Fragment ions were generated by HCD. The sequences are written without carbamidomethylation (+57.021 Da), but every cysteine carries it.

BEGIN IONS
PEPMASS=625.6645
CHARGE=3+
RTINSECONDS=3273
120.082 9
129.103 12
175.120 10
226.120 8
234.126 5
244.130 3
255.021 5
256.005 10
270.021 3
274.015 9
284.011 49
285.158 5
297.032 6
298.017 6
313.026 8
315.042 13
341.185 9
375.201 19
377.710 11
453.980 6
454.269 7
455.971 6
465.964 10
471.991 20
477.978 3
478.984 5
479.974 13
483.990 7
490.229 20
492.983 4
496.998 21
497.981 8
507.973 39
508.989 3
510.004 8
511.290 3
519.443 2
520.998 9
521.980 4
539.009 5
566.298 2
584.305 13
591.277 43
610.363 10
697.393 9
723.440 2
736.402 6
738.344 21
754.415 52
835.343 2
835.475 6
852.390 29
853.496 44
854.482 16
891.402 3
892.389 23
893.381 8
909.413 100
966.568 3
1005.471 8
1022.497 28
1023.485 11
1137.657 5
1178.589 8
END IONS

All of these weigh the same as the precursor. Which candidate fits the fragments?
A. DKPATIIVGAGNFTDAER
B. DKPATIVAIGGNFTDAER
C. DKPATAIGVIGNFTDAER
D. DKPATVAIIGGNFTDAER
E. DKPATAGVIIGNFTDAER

C; DKPATAIGVIGNFTDAER.

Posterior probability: 99%
Ion assignments: imm F 120.082, y(1) 175.120, b(2)-18 226.120, b(2) 244.130, int(IGN) 285.158, b(3) 341.185, y(3) 375.201, b(8)^2+ 377.710, int(PATAI) 454.269, y(4) 490.229, int(PATAIG) 511.290, b(6)-18 566.298, b(6) 584.305, y(5) 591.277, b(7) 697.393, b(8)-18 736.402, y(6) 738.344, b(8) 754.415, b(9)-18 835.475, y(7) 852.390, y(8)-18 891.402, y(8)-17 892.389, y(8) 909.413, b(10) 966.568, y(9)-17 1005.471, y(9) 1022.497, y(11) 1178.589